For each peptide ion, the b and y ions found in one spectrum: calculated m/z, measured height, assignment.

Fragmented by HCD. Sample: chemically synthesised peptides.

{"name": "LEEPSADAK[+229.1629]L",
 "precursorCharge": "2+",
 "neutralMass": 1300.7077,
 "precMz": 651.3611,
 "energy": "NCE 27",
 "mz": [243.134, 372.177, 465.777, 489.360, 530.298, 560.397, 585.814, 675.424, 746.461, 833.493, 930.546, 1059.588],
 "intensity": [30, 17, 100, 11, 21, 11, 24, 19, 7, 7, 41, 7],
 "label": ["b2+", "b3+", "y7++", "y2+", "y8++", "y3+", "b9++", "y4+", "y5+", "y6+", "y7+", "y8+"]}

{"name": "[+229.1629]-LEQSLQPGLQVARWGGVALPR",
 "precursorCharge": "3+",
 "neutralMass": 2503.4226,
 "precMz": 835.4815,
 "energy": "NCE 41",
 "mz": [175.119, 272.172, 343.254, 472.297, 600.355, 687.387, 788.957, 800.472, 855.484, 928.530, 953.044, 975.542, 1011.585, 1017.074, 1025.076, 1081.595, 1082.604, 1165.663],
 "intensity": [64, 52, 54, 44, 48, 100, 32, 54, 54, 90, 20, 21, 30, 22, 15, 21, 28, 36],
 "label": ["y1+", "y2+", "b1+", "b2+", "b3+", "b4+", "y15++", "b5+", "y8+", "b6+", "y18++", "b16++", "y9+", "y19++", "b17++", "y20++", "b8+", "b20++"]}

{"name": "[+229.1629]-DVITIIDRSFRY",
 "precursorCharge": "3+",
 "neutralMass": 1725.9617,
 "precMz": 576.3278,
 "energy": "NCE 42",
 "mz": [182.081, 338.182, 345.197, 364.696, 444.266, 478.751, 485.251, 535.293, 557.350, 572.283, 578.350, 585.817, 621.866, 642.359, 658.397, 691.893, 695.401, 728.384, 771.481, 884.565, 956.495, 999.592, 1170.627],
 "intensity": [6, 4, 48, 29, 100, 2, 6, 3, 86, 19, 8, 3, 3, 5, 92, 17, 9, 8, 20, 4, 2, 11, 3],
 "label": ["y1+", "y2+", "b1+", "y5++", "b2+", "y7++", "y3+", "y8++", "b3+", "y4+", "b8++", "y9++", "b9++", "y10++", "b4+", "y11++", "b10++", "y5+", "b5+", "b6+", "y7+", "b7+", "y9+"]}

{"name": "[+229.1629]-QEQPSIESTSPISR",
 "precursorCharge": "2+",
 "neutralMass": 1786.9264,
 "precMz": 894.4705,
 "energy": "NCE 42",
 "mz": [175.119, 262.151, 358.229, 375.235, 472.288, 487.271, 559.320, 615.330, 660.367, 712.383, 747.400, 799.415, 876.442, 912.499, 989.526, 1041.541, 1076.558, 1128.573, 1173.611, 1301.670, 1413.706, 1430.712],
 "intensity": [53, 15, 92, 3, 32, 100, 14, 74, 6, 5, 31, 21, 7, 10, 3, 9, 5, 2, 25, 6, 2, 5],
 "label": ["y1+", "y2+", "b1+", "y3+", "y4+", "b2+", "y5+", "b3+", "y6+", "b4+", "y7+", "b5+", "y8+", "b6+", "y9+", "b7+", "y10+", "b8+", "y11+", "y12+", "b11+", "y13+"]}

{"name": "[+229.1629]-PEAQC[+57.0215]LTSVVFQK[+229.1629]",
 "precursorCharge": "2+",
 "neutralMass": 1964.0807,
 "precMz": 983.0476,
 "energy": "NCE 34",
 "mz": [376.276, 456.266, 504.334, 527.303, 651.403, 655.361, 750.471, 815.392, 849.540, 928.476, 936.572, 1029.524, 1037.619, 1116.556, 1150.703, 1215.624, 1310.734, 1314.693, 1438.793, 1461.761, 1509.830],
 "intensity": [96, 82, 65, 54, 100, 61, 52, 45, 20, 39, 25, 26, 28, 25, 12, 18, 18, 28, 6, 8, 5],
 "label": ["y1+", "b2+", "y2+", "b3+", "y3+", "b4+", "y4+", "b5+", "y5+", "b6+", "y6+", "b7+", "y7+", "b8+", "y8+", "b9+", "y9+", "b10+", "y10+", "b11+", "y11+"]}

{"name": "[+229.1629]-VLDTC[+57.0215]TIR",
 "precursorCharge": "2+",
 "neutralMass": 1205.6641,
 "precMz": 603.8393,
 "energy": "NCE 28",
 "mz": [175.119, 288.203, 329.239, 389.251, 442.323, 557.350, 650.329, 658.397, 765.356, 818.428, 878.440, 919.476, 1032.560],
 "intensity": [40, 5, 31, 3, 8, 100, 95, 7, 7, 7, 22, 16, 11],
 "label": ["y1+", "y2+", "b1+", "y3+", "b2+", "b3+", "y5+", "b4+", "y6+", "b5+", "y7+", "b6+", "b7+"]}

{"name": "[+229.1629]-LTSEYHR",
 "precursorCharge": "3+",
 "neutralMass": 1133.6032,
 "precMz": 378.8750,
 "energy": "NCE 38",
 "mz": [156.593, 175.119, 238.124, 312.178, 343.254, 444.302, 475.241, 531.334, 604.284, 660.377, 691.316],
 "intensity": [16, 100, 9, 51, 97, 30, 29, 21, 7, 8, 5],
 "label": ["y2++", "y1+", "y3++", "y2+", "b1+", "b2+", "y3+", "b3+", "y4+", "b4+", "y5+"]}

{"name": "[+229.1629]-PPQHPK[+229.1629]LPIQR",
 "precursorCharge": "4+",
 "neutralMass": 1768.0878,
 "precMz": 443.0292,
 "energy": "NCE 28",
 "mz": [175.119, 257.161, 327.223, 345.200, 360.908, 381.906, 406.594, 419.601, 489.646, 492.332, 513.314, 532.333, 540.858, 552.334, 609.388, 626.398, 689.393],
 "intensity": [4, 4, 2, 17, 11, 9, 4, 17, 2, 6, 19, 2, 100, 35, 6, 2, 7],
 "label": ["y1+", "y4++", "b1+", "b4++", "y7+++", "b6+++", "y8+++", "b7+++", "b9+++", "y6++", "y4+", "b10+++", "y7++", "b3+", "y8++", "y5+", "b4+"]}

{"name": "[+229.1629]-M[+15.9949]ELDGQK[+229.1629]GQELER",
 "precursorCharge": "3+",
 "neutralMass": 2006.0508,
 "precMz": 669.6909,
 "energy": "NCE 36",
 "mz": [175.119, 304.162, 377.206, 417.246, 506.248, 544.817, 546.288, 608.846, 637.357, 638.852, 667.363, 674.347, 694.870, 731.368, 734.359, 751.412, 795.914, 815.934, 852.456, 916.977, 1630.860],
 "intensity": [51, 3, 3, 14, 4, 5, 2, 2, 100, 8, 2, 2, 5, 9, 9, 9, 5, 11, 2, 3, 2],
 "label": ["y1+", "y2+", "b1+", "y3+", "b2+", "y7++", "y4+", "y8++", "y9++", "b7++", "b8++", "y5+", "y10++", "y6+", "b4+", "y11++", "b10++", "y12++", "b11++", "b12++", "y12+"]}

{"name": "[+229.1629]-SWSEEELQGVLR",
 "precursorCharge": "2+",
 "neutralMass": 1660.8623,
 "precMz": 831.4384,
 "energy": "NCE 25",
 "mz": [175.119, 288.203, 317.202, 444.293, 503.282, 572.352, 590.314, 685.436, 719.356, 814.478, 848.399, 943.521, 977.441, 1072.563, 1090.525, 1159.595, 1218.584, 1345.675, 1374.674, 1487.758],
 "intensity": [100, 16, 86, 28, 51, 21, 25, 84, 48, 50, 51, 44, 75, 18, 30, 46, 32, 47, 29, 35],
 "label": ["y1+", "y2+", "b1+", "y4+", "b2+", "y5+", "b3+", "y6+", "b4+", "y7+", "b5+", "y8+", "b6+", "y9+", "b7+", "y10+", "b8+", "y11+", "b10+", "b11+"]}

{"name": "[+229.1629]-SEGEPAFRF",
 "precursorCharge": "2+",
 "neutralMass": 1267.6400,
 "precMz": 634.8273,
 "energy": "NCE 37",
 "mz": [166.086, 317.202, 322.187, 446.245, 469.256, 503.266, 540.293, 552.288, 632.309, 637.346, 729.362, 766.388, 800.399, 823.410, 947.467, 952.452],
 "intensity": [3, 10, 5, 14, 3, 13, 2, 16, 100, 61, 10, 2, 43, 17, 12, 7],
 "label": ["y1+", "b1+", "y2+", "b2+", "y3+", "b3+", "y4+", "b8++", "b4+", "y5+", "b5+", "y6+", "b6+", "y7+", "b7+", "y8+"]}

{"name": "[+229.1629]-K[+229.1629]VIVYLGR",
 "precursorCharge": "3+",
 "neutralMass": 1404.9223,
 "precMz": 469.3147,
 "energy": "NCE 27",
 "mz": [175.119, 294.218, 343.752, 400.294, 449.828, 508.288, 531.360, 587.902, 607.356, 616.413, 720.440, 819.509],
 "intensity": [46, 48, 58, 87, 88, 23, 100, 58, 46, 84, 29, 16],
 "label": ["y1+", "b1++", "b2++", "b3++", "b4++", "y4+", "b5++", "b6++", "y5+", "b7++", "y6+", "y7+"]}

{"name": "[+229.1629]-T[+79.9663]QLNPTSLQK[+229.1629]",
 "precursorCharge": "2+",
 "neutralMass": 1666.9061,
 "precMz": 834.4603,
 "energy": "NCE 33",
 "mz": [376.276, 411.184, 451.779, 504.334, 508.801, 539.243, 617.418, 652.327, 704.450, 766.370, 805.498, 902.551, 964.470, 1016.594, 1129.678, 1257.736, 1292.645],
 "intensity": [41, 48, 2, 30, 1, 12, 17, 24, 19, 64, 7, 100, 1, 33, 13, 15, 2],
 "label": ["y1+", "b1+", "y6++", "y2+", "y7++", "b2+", "y3+", "b3+", "y4+", "b4+", "y5+", "y6+", "b6+", "y7+", "y8+", "y9+", "b9+"]}

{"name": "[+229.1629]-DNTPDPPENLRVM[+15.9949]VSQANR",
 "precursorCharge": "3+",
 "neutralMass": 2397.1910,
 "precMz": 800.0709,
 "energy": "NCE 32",
 "mz": [175.119, 345.197, 459.240, 560.288, 652.349, 674.358, 772.367, 813.923],
 "intensity": [3, 3, 3, 7, 3, 1, 93, 100],
 "label": ["y1+", "b1+", "b2+", "b3+", "y11++", "y6+", "b5+", "y14++"]}